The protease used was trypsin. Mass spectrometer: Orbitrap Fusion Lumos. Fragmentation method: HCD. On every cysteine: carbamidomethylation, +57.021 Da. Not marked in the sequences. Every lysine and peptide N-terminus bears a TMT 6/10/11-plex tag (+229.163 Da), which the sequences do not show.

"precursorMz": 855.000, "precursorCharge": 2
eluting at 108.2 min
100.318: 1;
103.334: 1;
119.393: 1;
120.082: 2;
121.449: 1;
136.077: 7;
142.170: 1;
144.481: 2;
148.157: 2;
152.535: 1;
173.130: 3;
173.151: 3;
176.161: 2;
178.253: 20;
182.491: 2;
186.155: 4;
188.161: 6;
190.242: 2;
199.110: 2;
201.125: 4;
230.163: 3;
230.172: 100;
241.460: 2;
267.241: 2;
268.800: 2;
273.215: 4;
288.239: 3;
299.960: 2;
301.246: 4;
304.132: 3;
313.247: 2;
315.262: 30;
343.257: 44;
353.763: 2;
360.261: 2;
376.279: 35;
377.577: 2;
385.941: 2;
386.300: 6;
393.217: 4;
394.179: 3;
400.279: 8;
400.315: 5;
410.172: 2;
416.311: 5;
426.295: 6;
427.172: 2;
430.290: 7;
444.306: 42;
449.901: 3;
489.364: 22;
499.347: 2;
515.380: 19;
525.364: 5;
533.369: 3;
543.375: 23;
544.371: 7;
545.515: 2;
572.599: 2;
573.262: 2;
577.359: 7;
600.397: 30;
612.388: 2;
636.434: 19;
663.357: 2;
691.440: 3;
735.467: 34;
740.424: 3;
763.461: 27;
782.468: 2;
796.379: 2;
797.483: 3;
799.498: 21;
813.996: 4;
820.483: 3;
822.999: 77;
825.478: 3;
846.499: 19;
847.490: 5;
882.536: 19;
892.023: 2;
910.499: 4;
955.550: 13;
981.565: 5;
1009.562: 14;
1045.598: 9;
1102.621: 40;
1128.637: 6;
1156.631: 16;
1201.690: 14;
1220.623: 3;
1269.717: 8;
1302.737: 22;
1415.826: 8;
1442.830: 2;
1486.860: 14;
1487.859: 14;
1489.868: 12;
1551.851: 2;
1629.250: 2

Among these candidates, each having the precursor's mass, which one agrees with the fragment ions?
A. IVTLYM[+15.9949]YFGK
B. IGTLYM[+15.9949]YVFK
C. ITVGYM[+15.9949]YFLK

Choice C (ITVGYM[+15.9949]YFLK).

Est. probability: 0.99
Peak annotations:
230.172: whole tag
822.999: prec-CH4SO^2+
343.257: b1
444.306: b2
1102.621: y7-CH4SO
376.279: y1
735.467: a5
315.262: a1
600.397: b4
763.461: b5
543.375: b3
1302.737: y9-CH4SO
489.364: y2
799.498: y4
882.536: y5-CH4SO
515.380: a3
846.499: b6-CH4SO
636.434: y3
1156.631: b8-CH4SO
1009.562: b7-CH4SO
1201.690: y8-CH4SO
1045.598: y6-CH4SO
1269.717: b9-CH4SO
136.077: imm. Y
426.295: b2-H2O
416.311: a2
525.364: b3-H2O
910.499: b6
1220.623: b8
120.082: imm. F
782.468: y4-NH3